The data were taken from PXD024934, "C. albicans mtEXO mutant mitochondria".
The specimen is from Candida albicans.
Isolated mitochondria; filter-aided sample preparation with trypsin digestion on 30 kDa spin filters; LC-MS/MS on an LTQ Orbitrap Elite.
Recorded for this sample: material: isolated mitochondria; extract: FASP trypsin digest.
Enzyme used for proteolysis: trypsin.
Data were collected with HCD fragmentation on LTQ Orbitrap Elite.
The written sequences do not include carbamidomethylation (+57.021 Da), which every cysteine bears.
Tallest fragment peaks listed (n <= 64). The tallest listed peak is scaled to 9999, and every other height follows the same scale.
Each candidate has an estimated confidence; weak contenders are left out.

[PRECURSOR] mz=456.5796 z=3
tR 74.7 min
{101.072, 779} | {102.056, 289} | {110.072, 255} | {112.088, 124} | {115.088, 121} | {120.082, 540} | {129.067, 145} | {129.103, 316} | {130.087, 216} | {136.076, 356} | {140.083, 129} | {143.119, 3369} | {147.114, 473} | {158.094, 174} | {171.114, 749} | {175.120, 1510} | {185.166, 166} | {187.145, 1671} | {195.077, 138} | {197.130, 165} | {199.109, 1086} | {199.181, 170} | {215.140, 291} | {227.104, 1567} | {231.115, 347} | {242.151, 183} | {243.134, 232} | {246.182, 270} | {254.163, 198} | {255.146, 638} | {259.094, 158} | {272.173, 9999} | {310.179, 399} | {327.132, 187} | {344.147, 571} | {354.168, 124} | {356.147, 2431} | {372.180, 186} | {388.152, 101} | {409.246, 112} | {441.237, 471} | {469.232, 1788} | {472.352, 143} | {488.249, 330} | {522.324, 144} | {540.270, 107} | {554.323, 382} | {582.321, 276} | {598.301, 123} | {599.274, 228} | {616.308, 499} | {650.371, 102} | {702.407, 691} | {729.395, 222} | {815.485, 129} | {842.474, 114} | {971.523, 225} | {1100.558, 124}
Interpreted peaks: 175.120 (y1 +R); 272.173 (y2 +P); 488.249 (y4 +TD); 616.308 (y5 +Q); 729.395 (y6 +L); 842.474 (y7 +L); 971.523 (y8 +E); 1100.558 (y9 +E); 171.114 (b2 +AV); 158.094 (y1-NH3); 254.163 (y2-H2O); 255.146 (y2-NH3); 598.301 (y5-H2O); 143.119 (a2); 197.130 (int. VP); 199.109 (int. PE-CO); 215.140 (int. EL-CO); 227.104 (int. PE); 242.151 (int. LQ); 243.134 (int. EL); 259.094 (int. EE); 354.168 (int. EEL-H2O); 356.147 (int. PEE); 372.180 (int. EEL); 469.232 (int. PEEL); 582.321 (int. PEELL); 101.072 (immonium Q); 102.056 (immonium E); 112.088 (immonium R-NH3)
Leading candidate: AVPEELLQTDPR
Estimated probability: 99%
Not ruled out: none close
Mods: none | Elemental formula: C59H98N16O21 | Calculated monoisotopic mass: 1366.7092 Da | Error: +5.6 ppm | Share of listed intensity explained: 75% | Observed mass: 1366.717 Da | Order not fixed by the main ion series: A1-V2, T9-D10